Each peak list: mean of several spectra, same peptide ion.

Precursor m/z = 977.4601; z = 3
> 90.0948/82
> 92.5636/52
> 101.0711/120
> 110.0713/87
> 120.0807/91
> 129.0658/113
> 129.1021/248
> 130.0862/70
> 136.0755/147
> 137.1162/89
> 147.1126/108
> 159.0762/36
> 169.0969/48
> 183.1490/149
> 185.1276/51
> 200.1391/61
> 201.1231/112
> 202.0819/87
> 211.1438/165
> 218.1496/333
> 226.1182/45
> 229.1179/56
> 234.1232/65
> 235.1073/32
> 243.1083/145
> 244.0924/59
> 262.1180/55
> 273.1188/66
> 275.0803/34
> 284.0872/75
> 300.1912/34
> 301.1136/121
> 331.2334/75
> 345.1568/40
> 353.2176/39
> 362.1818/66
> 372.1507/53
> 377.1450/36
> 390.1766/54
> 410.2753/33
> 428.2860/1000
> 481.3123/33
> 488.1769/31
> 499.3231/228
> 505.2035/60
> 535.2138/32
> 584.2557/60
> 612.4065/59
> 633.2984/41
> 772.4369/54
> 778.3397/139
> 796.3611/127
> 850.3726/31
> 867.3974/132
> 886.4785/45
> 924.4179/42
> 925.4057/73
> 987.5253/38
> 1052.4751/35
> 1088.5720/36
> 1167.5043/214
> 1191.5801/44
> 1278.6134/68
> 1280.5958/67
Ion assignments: a(2) at 101.0711, imm F at 120.0807, b(2) at 129.0658, y(1)-H2O at 129.1021, y(1)-NH3 at 130.0862, imm Y at 136.0755, y(1) at 147.1126, internal-AS at 159.0762, internal-AP at 169.0969, internal-PL-CO at 183.1490, internal-LA at 185.1276, y(2)-H2O at 200.1391, y(2)-NH3 at 201.1231, internal-PL at 211.1438, y(2) at 218.1496, internal-DI at 229.1179, internal-NF-CO at 234.1232, internal-YA at 235.1073, b(3) at 243.1083, internal-QD at 244.0924, internal-NF at 262.1180, internal-NC(cam) at 275.0803, internal-IVS at 300.1912, internal-GQD at 301.1136, y(3) at 331.2334, internal-C(cam)LA at 345.1568, internal-APLA at 353.2176, a(4) at 362.1818, internal-AGQD at 372.1507, internal-NFD at 377.1450, b(4) at 390.1766, y(4)-H2O at 410.2753, y(4) at 428.2860, b(5)-NH3 at 488.1769, y(5) at 499.3231, b(5) at 505.2035, b(11)++ at 584.2557, y(6) at 612.4065, b(6) at 633.2984, y(7) at 772.4369, b(7) at 796.3611, b(8)-NH3 at 850.3726, b(8) at 867.3974, y(8) at 886.4785, b(9) at 924.4179, y(9) at 987.5253, b(10) at 1052.4751, y(10) at 1088.5720, b(11) at 1167.5043, y(11) at 1191.5801, y(12) at 1278.6134, b(12) at 1280.5958
Rank 1: GANFDKYAGQDIVSN(deam)ASCTTNC(cam)LAPLAK (0.99)
Theoretical neutral mass: 2929.3586 Da
Order not shown by the fragments: G1-A2, V13-A16

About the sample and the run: Sampled organism(s): Escherichia coli. Fragmentation | HCD.